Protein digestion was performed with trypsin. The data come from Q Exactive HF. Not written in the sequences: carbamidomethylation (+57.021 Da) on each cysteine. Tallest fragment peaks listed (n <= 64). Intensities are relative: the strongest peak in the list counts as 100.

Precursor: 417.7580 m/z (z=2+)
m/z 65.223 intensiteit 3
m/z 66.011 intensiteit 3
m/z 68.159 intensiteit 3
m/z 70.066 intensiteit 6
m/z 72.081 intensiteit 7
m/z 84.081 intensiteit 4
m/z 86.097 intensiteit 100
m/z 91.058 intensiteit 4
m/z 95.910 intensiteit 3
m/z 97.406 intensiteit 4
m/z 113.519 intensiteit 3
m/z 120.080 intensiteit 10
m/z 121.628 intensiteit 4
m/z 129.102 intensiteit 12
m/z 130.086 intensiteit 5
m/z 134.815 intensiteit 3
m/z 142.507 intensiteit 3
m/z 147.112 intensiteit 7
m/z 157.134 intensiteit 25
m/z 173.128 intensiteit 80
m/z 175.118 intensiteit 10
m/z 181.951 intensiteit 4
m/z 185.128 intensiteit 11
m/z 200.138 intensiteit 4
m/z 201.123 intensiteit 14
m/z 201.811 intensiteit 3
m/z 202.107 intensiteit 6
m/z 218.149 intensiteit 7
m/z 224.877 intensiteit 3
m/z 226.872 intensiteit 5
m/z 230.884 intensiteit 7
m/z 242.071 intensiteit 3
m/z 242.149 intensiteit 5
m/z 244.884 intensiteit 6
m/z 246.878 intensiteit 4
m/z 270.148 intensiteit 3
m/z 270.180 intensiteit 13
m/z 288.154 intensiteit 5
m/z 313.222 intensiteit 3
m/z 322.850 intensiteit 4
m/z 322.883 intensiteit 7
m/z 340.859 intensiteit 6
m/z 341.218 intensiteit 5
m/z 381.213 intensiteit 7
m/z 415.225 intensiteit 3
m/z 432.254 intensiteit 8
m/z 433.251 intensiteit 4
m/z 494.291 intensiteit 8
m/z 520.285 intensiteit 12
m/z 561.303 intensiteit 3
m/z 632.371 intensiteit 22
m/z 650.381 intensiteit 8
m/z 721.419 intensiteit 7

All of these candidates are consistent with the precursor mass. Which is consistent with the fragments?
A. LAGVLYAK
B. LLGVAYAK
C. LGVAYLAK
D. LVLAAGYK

The answer is LAGVLYAK, option A.

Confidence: 99%
Peak labels: 72.08 is imm. V; 84.08 is imm. K-NH3; 86.10 is imm. L/I; 129.10 is y(1)-H2O; 130.09 is y(1)-NH3; 147.11 is y(1); 157.13 is a(2); 185.13 is b(2); 200.14 is y(2)-H2O; 201.12 is y(2)-NH3; 218.15 is y(2); 242.15 is b(3); 270.18 is internal GVL; 313.22 is a(4); 341.22 is b(4); 381.21 is y(3); 494.29 is y(4); 650.38 is y(6); 721.42 is y(7)